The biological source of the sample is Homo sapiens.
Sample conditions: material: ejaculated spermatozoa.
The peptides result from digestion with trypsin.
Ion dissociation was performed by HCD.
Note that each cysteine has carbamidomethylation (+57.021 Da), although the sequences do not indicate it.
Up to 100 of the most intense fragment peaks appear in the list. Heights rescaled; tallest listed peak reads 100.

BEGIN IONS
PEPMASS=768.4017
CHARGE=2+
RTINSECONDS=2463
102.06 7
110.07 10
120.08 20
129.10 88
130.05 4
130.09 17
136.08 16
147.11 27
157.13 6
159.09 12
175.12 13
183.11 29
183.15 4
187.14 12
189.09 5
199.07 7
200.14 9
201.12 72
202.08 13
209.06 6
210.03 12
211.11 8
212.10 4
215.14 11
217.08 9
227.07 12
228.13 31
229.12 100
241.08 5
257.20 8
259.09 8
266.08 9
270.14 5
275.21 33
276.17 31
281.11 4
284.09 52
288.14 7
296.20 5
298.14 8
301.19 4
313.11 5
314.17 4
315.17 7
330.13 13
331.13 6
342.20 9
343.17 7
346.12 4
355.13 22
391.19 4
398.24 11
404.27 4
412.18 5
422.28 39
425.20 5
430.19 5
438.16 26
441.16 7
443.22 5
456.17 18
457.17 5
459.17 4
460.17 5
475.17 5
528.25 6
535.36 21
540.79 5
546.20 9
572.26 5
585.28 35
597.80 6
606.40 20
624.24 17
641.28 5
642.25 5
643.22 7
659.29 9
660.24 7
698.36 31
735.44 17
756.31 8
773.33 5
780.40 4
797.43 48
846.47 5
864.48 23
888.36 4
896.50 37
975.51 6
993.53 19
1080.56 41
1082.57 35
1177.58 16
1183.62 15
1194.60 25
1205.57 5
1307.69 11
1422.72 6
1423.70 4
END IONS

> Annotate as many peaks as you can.
229.12 [b2], 129.10 [y1-H2O], 201.12 [a2], 1080.56 [y9], 422.28 [y3], 275.21 [y2], 147.11 [y1], 1194.60 [y10], 864.48 [y7], 535.36 [y4], 120.08 [immonium F], 606.40 [y5], 993.53 [y8], 130.09 [y1-NH3], 735.44 [y6], 1177.58 [y10-NH3], 330.13 [int(EEA)], 1307.69 [y11], 342.20 [b3], 257.20 [y2-H2O], 211.11 [b2-H2O], 315.17 [int(LNS)], 102.06 [immonium E], 1422.72 [y12], 597.80 [y10++], 975.51 [y8-H2O], 331.13 [int(NSE)], 540.79 [y9++], 846.47 [y7-H2O], 475.17 [int(SEEE)], 430.19 [int(N[Deamidated]LNS)], 313.11 [int(NSE-H2O)], 460.17 [int(NSEE)], 443.22 [int(EEAL)], 346.12 [int(SEE)], 459.17 [int(EEEA)], 314.17 [int(EAL)], 404.27 [y3-H2O]

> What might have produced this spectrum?
IN[Deamidated]LNSEEEALFKK, 99%

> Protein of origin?
L-lactate dehydrogenase C chain (LDHC, P07864), residues 306 to 318.

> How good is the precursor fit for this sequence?
The error is +0.6 ppm, given a calculated m/z of 768.4012.

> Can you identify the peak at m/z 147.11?
The annotation at m/z 147.11 is y1, which stands for the last residue (K), charge 1+.